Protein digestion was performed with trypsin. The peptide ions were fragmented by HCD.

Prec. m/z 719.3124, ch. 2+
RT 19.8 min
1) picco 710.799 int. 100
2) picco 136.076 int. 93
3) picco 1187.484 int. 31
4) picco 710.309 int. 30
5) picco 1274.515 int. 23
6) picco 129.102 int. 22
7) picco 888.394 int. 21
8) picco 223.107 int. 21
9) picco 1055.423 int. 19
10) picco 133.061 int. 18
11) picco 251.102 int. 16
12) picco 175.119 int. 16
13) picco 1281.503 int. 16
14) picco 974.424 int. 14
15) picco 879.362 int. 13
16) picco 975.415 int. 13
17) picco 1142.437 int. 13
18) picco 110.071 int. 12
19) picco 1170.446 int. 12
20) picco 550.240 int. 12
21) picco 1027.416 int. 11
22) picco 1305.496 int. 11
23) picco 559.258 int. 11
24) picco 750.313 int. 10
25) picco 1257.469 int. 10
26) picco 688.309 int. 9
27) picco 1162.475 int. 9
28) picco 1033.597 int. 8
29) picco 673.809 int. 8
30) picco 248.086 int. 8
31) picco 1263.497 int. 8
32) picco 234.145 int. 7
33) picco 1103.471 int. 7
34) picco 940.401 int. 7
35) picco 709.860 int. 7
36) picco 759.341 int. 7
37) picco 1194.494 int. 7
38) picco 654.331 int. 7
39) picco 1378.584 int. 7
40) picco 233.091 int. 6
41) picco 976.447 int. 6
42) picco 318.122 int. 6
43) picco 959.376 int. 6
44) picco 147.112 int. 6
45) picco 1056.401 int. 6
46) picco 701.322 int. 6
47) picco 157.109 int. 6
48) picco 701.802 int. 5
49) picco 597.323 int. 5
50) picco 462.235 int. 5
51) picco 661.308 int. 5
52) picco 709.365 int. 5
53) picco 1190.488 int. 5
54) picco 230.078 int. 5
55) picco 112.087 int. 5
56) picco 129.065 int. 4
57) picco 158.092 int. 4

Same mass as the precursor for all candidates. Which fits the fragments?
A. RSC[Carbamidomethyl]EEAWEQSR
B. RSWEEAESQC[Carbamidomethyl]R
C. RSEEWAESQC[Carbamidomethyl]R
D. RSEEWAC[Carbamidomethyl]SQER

B: RSWEEAESQC[Carbamidomethyl]R. Counting the matched b and y ions gives 4 for A, 13 for B, 11 for C and 7 for D.

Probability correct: 0.99
Assignments: 175.12 is y1 +R; 550.24 is y4 +SQC[Carbamidomethyl]; 750.31 is y6 +AE; 879.36 is y7 +E; 1194.49 is y9 +WE; 1281.50 is y10 +S; 559.26 is b4; 688.31 is b5 +E; 759.34 is b6 +A; 888.39 is b7 +E; 975.42 is b8 +S; 1103.47 is b9 +Q; 1263.50 is b10 +C[Carbamidomethyl]; 157.11 is y1-H2O; 158.09 is y1-NH3; 318.12 is y2-NH3; 710.31 is prec-H2O²⁺; 710.80 is prec-NH3²⁺; 112.09 is imm. R-NH3